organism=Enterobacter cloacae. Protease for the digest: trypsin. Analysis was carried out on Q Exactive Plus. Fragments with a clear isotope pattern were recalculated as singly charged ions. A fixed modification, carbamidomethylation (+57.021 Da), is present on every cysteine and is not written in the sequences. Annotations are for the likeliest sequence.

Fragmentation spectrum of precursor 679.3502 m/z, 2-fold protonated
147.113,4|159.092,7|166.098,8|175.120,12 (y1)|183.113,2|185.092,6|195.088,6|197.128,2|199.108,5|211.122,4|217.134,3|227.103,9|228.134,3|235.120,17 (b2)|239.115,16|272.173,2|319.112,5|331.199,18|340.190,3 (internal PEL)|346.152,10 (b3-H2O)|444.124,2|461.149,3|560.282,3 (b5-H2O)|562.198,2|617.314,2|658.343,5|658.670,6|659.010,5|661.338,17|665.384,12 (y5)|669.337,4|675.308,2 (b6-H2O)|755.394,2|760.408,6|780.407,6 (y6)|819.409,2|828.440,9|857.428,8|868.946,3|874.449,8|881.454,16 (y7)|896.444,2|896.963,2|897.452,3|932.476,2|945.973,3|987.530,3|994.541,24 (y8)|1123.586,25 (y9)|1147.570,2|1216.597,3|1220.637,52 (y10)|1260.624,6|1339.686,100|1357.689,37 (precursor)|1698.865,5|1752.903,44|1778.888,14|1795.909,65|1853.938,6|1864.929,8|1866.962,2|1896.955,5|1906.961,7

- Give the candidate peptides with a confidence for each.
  {"HPELTDMVIFR": "almost certain"}

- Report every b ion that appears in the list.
  b2.

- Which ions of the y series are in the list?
  y1, y5, y6, y7, y8, y9 and y10.

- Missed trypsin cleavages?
  There are none.

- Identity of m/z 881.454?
  The ion at m/z 881.454 is y7, corresponding to the last 7 residues (TDMVIFR), charge 1+.